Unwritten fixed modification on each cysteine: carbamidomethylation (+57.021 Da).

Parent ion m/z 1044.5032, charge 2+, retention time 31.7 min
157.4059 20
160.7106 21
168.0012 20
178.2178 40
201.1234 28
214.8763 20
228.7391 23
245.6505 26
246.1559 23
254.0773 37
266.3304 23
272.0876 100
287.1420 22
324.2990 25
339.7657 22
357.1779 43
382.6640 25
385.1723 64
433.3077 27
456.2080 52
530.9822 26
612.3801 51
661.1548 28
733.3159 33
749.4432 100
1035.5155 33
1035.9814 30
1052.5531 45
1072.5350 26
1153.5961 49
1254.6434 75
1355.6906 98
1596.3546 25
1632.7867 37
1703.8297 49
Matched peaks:
  246.1559 y2+
  612.3801 y6+
  749.4432 y7+
  1052.5531 y10+
  1153.5961 y11+
  1254.6434 y12+
  1355.6906 y13+
  1632.7867 y15+
  1703.8297 y16+
  272.0876 b2+
  385.1723 b3+
  456.2080 b4+
  733.3159 b6+
  254.0773 b2-H2O+
  357.1779 a3+
  1035.9814 p-NH3++
Proposed peptide: [Acetyl]-NDIANYTTTTSDHGPVIAR
Chance of being right: 85%
Alternatives: anything else 15%
Formula: C88H138N26O33
Matched intensity: 65%
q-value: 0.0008
Taxon: Flavobacterium johnsoniae
Observed mass: 2086.992 Da
Stretches of unproven order: N1-D2, N5-Y6, T10-D12, G14-I17, A18-R19

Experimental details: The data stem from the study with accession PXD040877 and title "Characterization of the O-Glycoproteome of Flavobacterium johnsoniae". The sample comes from Flavobacterium johnsoniae UW101. Conditions of this sample: strain: UW101; extract: SDS-PAGE gel bands, trypsin digest. The protein sample was treated with trypsin for digestion. Instrument | Orbitrap Fusion Lumos.